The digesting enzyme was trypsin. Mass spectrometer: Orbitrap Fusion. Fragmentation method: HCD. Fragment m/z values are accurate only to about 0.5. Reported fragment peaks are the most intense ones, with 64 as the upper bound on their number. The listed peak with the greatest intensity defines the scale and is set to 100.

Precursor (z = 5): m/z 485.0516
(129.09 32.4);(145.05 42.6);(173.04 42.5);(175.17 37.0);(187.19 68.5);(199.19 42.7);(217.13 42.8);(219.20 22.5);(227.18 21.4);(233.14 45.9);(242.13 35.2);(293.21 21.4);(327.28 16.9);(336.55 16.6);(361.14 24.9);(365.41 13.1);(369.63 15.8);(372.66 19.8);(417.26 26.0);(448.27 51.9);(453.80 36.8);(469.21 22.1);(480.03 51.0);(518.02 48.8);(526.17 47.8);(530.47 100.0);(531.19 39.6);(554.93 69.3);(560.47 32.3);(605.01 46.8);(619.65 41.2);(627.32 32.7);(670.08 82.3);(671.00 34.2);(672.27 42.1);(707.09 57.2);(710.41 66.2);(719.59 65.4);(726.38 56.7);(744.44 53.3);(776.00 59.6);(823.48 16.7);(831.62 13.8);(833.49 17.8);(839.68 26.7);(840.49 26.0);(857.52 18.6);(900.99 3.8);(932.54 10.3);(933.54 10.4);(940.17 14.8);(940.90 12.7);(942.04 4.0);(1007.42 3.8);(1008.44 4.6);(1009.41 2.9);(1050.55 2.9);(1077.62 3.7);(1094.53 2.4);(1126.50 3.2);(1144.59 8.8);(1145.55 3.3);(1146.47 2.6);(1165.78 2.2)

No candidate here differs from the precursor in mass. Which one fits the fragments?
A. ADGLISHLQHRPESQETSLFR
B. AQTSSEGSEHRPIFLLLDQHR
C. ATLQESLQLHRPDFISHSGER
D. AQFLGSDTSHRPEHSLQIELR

The answer is ATLQESLQLHRPDFISHSGER, option C.

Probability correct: 99%
Assignments:
a2: 145.05
b2: 173.04
y1: 175.17
y5^2+: 293.21
y6^2+: 336.55
y3: 361.14
y4: 448.27
y12^3+: 480.03
y14^3+: 560.47
y16^3+: 627.32
y17^3+: 670.08
y6: 672.27
y12^2+: 719.59
y13^2+: 776.00
y14^2+: 839.68
y8: 932.54
y16^2+: 940.17
b19-H2O^2+: 1050.55
y10-H2O: 1126.50
y10: 1144.59
y10 M+1: 1145.55